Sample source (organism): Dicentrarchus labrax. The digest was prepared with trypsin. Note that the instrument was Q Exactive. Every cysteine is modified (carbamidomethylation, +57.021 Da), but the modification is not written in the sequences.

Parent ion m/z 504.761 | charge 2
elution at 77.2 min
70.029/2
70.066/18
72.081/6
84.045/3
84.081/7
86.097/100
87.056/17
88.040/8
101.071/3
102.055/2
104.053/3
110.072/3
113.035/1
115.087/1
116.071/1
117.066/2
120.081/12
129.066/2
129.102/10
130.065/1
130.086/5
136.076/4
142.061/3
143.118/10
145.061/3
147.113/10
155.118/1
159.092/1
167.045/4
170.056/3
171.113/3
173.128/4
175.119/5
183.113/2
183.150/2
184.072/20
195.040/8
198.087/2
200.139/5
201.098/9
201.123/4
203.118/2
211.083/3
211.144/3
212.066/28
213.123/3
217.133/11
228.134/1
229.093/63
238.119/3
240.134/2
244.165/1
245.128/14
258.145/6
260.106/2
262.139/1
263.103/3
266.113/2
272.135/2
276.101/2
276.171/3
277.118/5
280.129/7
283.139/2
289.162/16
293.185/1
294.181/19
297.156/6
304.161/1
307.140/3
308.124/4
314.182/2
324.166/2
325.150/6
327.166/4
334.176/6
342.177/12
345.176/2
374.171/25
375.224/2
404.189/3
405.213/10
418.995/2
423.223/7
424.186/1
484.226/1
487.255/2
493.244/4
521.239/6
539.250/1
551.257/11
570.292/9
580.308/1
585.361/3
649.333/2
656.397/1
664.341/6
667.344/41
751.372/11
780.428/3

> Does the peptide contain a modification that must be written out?
No reportable modification.

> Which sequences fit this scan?
NNIPFEFK 99%

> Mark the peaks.
y1 147.113, y2 294.181, y3 423.223, y4 570.292, y5 667.344, y5^2 334.176, y6 780.428, b2 229.093, b3 342.177, y1-H2O 129.102, y1-NH3 130.086, y2-H2O 276.171, y3-H2O 405.213, y5-H2O 649.333, b2-H2O 211.083, b2-NH3 212.066, b3-H2O 324.166, b3-NH3 325.150, a1 87.056, a2 201.098, a3 314.182, int IP-CO 183.150, int NI-CO 200.139, int IP 211.144, int PF-CO 217.133, int NI 228.134, int PF 245.128, int FE 277.118, int PFE 374.171, int FEF 424.186, int IPFE 487.255, int PFEF 521.239, imm. P 70.066, imm. E-H2O 84.045, imm. K-NH3 84.081, imm. L/I 86.097, imm. E 102.055, imm. F 120.081

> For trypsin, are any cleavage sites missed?
Zero.

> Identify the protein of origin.
glutathione transferase (gstt1b, A0A8P4KIW5), residues 24 to 31.

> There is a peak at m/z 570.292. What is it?
Peak at m/z 570.292, assigned y4: the last 4 residues (FEFK), charge 1+.